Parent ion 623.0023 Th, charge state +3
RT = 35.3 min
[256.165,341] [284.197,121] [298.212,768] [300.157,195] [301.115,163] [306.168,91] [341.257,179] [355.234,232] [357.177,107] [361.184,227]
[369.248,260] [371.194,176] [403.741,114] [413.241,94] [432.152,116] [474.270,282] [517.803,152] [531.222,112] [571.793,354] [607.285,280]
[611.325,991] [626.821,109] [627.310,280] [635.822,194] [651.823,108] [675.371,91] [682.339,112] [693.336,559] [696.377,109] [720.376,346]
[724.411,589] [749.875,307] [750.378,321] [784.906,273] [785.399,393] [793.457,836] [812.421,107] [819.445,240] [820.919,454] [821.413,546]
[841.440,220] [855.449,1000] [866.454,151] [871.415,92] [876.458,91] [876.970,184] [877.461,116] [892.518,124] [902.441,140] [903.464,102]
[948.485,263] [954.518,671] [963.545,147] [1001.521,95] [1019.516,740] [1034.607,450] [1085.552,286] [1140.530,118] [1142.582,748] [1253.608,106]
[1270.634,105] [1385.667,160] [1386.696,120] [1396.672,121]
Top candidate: LLAALDQGMVMIHLDAR
Probability: 99%
Mods: none
Molecular formula: C81H139N23O23S2
Theoretical neutral mass: 1865.9856 Da
Intensity explained: 63%
Labelled peaks: 256.165 int(LAA) | 298.212 b3 | 300.157 int(ALD) | 301.115 int(DQG) | 306.168 y5^2 | 341.257 a4 | 357.177 int(LDQ) | 361.184 y3 | 369.248 b4 | 371.194 int(AALD) | 432.152 int(DQGM) | 474.270 y4 | 571.793 y10^2 | 611.325 y5 | 626.821 y11-H2O^2 | 627.310 y11-NH3^2 | 635.822 y11^2 | 693.336 y12^2 | 724.411 y6 | 749.875 y13^2 | 750.378 y13^2 M+1 | 785.399 y14^2 | 820.919 y15^2 | 821.413 y15^2 M+1 | 855.449 y7 | 877.461 y16^2 | 954.518 y8 | 1085.552 y9 | 1142.582 y10 | 1253.608 y11-NH3 | 1270.634 y11 | 1385.667 y12

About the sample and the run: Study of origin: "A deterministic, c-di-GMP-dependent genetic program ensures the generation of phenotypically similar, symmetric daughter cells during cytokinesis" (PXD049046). The origin of the sample is Myxococcus xanthus. The sample: material: cells; treatment: biotin 100 µM and cephalexin 35 µg/ml; time: 4 h; medium: 1% CTT liquid medium; extract: streptavidin enrichment of biotinylated proteins, on-bead tryptic digest. Protease: trypsin. Acquired on Orbitrap Exploris 480 with HCD.